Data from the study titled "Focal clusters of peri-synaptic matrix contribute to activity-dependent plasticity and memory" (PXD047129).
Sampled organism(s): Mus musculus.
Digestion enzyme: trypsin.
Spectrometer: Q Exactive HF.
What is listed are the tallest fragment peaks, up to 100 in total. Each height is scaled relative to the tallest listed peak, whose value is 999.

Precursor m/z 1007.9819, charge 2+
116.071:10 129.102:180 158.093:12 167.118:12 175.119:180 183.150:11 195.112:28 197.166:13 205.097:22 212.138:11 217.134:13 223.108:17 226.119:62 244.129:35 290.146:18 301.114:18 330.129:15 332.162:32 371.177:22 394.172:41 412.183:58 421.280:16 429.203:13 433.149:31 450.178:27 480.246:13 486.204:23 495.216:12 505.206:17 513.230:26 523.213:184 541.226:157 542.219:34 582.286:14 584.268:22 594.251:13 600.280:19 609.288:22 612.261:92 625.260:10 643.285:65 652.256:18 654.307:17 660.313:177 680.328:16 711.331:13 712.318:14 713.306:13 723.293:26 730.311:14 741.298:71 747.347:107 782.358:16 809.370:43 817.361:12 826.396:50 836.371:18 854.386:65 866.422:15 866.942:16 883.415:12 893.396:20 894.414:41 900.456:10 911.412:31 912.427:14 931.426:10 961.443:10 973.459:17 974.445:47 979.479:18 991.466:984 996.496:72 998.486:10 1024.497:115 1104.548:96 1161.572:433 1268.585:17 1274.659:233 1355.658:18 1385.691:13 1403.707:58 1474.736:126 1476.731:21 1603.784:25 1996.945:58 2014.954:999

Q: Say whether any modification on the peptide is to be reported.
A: Modified: yes (cyclisation to pyroglutamate on the N-terminus and carbamidomethylation on C16).

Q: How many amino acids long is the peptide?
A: Residue count: 18.

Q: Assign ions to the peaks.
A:
y1: 175.12
y2: 290.15
y3: 450.18
y5: 660.31
y6: 747.35
y7: 894.41
y8: 991.47
y9: 1104.55
y10: 1161.57
y11: 1274.66
y12: 1403.71
y13: 1474.74
y14: 1603.78
b4: 412.18
b5: 541.23
b6: 612.26
b7: 741.30
b8: 854.39
b9: 911.41
b10: 1024.50
b13: 1355.66
y1-NH3: 158.09
y3-NH3: 433.15
y5-NH3: 643.29
y6-NH3: 730.31
y8-H2O: 973.46
y8-NH3: 974.45
y12-H2O: 1385.69
b4-H2O: 394.17
b5-H2O: 523.21
b6-H2O: 594.25
b7-H2O: 723.29
b8-H2O: 836.37
b9-H2O: 893.40
a5: 513.23
a6: 584.27
a7: 713.31
a8: 826.40
a9: 883.42
a10: 996.50
parent: 2014.95
internal-DK: 244.13
internal-EAE: 330.13
internal-PFS: 332.16
internal-PLC[Carbamidomethyl]: 371.18
internal-PLC[Carbamidomethyl]D: 486.20

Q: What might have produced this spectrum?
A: [Gln->pyro-Glu]-QGDKEAELGLPFSPLC[Carbamidomethyl]DR [99%]

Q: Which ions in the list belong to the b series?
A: b4, b5, b6, b7, b8, b9, b10 and b13.

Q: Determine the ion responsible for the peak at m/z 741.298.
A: m/z 741.298 = b7; the first 7 residues (QGDKEAE), charge 1+.

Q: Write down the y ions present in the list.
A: y1, y2, y3, y5, y6, y7, y8, y9, y10, y11, y12, y13 and y14.